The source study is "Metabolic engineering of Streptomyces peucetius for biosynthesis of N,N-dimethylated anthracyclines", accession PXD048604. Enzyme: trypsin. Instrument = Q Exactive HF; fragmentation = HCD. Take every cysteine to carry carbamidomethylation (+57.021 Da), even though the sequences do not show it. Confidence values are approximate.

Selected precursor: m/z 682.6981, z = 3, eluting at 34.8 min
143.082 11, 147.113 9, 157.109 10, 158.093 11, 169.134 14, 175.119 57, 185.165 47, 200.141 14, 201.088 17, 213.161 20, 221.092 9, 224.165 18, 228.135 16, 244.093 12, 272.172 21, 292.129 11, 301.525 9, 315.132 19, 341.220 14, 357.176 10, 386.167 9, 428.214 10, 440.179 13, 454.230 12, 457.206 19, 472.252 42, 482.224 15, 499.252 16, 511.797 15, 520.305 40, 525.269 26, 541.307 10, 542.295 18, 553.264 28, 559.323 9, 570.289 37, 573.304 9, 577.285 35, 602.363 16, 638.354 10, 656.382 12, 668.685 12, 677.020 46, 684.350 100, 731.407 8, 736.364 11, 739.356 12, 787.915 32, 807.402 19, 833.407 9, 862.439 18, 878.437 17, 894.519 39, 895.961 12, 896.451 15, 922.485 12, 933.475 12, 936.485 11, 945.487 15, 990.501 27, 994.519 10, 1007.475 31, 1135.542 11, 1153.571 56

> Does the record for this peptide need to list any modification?
No, none to report.

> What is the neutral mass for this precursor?
In daltons, 2045.072, from (m/z − 1.00728) × 3.

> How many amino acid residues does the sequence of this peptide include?
18 residues.

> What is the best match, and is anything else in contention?
RVTDTYAAEQPVRELAAR (confident)

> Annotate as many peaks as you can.
157.11  y1-H2O
158.09  y1-NH3
175.12  y1
454.23  EQPV internal
472.25  b4
511.80  y9-NH3^2
520.31  y9^2
541.31  y5-H2O
542.30  y5-NH3
559.32  y5
573.30  b5
677.02  parent-NH3^3
736.36  b6
787.92  y14^2
807.40  b7
878.44  b8
894.52  y8-NH3
895.96  y16^2
936.49  b17^2
945.49  y17^2
1007.48  b9
1135.54  b10
Probable co-eluting peptide: IVYGAMEGLREK [z=2] - y1 147.11, b2 213.16, y5 602.36, y6 731.41, y9 990.50, y10 1153.57